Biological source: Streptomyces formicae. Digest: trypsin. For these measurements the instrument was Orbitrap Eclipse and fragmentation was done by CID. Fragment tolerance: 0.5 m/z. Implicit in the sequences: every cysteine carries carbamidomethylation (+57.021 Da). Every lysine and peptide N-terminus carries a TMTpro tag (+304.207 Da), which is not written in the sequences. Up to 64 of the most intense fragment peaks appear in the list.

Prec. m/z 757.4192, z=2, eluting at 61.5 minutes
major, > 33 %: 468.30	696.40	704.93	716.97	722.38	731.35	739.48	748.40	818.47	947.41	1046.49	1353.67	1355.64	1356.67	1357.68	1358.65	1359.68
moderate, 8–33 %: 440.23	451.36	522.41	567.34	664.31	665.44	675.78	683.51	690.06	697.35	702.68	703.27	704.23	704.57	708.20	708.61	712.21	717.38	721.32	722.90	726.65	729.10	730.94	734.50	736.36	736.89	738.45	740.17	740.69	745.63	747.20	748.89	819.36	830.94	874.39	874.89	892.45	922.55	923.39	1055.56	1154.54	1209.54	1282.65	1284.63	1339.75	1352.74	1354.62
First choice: YVEPVYVQGR (near certain, 99%)
Mods: only the fixed ones; Molecular formula: C64[13C]7H109N15[15N]2O19; Calculated mass: 1512.8261 Da; Share of listed intensity explained: 27%; Observed mass: 1512.824 Da; Order taken from the database: none
Identified fragments: 696.40 -> b3; 818.47 -> y7; 1046.49 -> y9; 748.40 -> precursor-H2O^2; 947.41 -> y8; 468.30 -> b1; 567.34 -> b2; 1055.56 -> b6; 892.45 -> b5; 721.32 -> y6; 1154.54 -> b7; 1339.75 -> b9; 697.35 -> b3 13C; 440.23 -> a1; 819.36 -> y7 13C; 1282.65 -> b8